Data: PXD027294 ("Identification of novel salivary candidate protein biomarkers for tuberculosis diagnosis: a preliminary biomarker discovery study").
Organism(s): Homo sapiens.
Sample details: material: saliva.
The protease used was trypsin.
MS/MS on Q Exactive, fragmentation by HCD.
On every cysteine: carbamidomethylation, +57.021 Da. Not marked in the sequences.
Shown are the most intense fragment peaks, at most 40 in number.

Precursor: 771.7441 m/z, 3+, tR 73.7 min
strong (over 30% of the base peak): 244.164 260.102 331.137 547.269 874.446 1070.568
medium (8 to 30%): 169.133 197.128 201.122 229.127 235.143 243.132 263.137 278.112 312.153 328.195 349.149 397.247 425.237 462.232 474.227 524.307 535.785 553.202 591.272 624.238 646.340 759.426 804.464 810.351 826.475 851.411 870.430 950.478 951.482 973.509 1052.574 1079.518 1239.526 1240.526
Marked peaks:
m/z 547.269: y5
m/z 646.340: y6 +V
m/z 759.426: y7 +I
m/z 874.446: y8 +D
m/z 973.509: y9 +V
m/z 1070.568: y10 +P
m/z 535.785: y10++
m/z 229.127: b2 +GK(+43.01)
m/z 328.195: b3 +V
m/z 1052.574: y10-H2O
m/z 870.430: b9-H2O
m/z 169.133: PV-CO internal
m/z 197.128: PV internal
m/z 201.122: SL internal
m/z 243.132: LE internal
m/z 312.153: PVD internal
m/z 425.237: LPVD internal
m/z 524.307: PVDIV internal
Top hit: GK(+43.01)VASESVSLELPVDIVPDSTK
Certainty: 0.40
Measured neutral mass: 2312.210 Da